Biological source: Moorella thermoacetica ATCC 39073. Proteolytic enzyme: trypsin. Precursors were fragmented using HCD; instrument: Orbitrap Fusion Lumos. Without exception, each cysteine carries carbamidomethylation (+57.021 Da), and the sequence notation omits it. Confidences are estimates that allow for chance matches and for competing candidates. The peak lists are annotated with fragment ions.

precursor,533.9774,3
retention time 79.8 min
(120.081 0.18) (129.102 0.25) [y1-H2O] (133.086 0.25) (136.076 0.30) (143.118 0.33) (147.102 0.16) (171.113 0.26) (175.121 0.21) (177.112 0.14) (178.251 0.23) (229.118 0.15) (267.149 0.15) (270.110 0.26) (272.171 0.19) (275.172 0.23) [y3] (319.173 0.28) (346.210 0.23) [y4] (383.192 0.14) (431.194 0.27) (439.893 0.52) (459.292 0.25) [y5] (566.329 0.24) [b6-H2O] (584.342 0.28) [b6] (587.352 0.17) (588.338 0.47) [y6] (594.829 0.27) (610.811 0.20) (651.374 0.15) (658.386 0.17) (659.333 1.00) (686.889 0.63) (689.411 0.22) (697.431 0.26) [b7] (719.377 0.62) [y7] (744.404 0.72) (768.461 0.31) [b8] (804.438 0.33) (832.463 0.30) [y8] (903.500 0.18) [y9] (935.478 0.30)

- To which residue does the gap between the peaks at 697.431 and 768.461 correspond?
  The observed gap, 71.030, agrees with the residue mass of alanine (A), 71.037.

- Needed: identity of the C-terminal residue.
  Lysine, written K.

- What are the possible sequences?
  GTKPVTIALMEIAAGK (prob. 99%)

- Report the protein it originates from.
  DNA-directed RNA polymerase subunit omega (rpoZ, Q2RK30), residues 42 to 57.

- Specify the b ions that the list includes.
  b6, b7 and b8.